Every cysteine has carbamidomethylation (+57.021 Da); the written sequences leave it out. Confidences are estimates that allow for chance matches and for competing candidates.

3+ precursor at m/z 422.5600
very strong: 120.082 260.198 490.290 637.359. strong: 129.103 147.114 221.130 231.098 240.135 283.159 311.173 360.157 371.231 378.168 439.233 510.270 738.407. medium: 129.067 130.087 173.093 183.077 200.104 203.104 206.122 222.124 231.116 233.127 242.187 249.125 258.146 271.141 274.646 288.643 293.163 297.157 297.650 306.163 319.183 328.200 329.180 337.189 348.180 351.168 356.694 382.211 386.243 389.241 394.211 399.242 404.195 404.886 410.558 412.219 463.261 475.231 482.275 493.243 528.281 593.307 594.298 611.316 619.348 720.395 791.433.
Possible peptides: {"EKAQATFTEIK": 0.90}
Calculated monoisotopic mass: 1264.6663 Da
Precursor mass error: -6.4 ppm
Bonds covered: 8 of 10
Organism: Homo sapiens
Observed mass: 1264.658 Da
Order not fixed by the main ion series: E1-K2, Q4-A5
Fragment matches:
y1 +K: 147.114
y2 +I: 260.198
y3 +E: 389.241
y4 +T: 490.290
y5 +F: 637.359
y5 2+: 319.183
y6 +T: 738.407
b2 +EK: 258.146
b3 +A: 329.180
b5 +QA: 528.281
y1-H2O: 129.103
y1-NH3: 130.087
y2-H2O: 242.187
y3-H2O: 371.231
y5-H2O: 619.348
y6-H2O: 720.395
y7-H2O: 791.433
b2-H2O: 240.135
b3-H2O: 311.173
b5-H2O: 510.270
b6-H2O: 611.316
b6-H2O 2+: 306.163
int AT: 173.093
int AQ: 200.104
int TE-CO: 203.104
int TF-CO: 221.130
int TE: 231.098
int TF-H2O: 231.116
int TF: 249.125
int AQA: 271.141
int KAQ: 328.200
int FTE-H2O: 360.157
int FTE: 378.168
F immonium: 120.082

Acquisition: Sample organism: Homo sapiens. Digestion of the proteins employed trypsin. For these spectra the fragmentation method was HCD.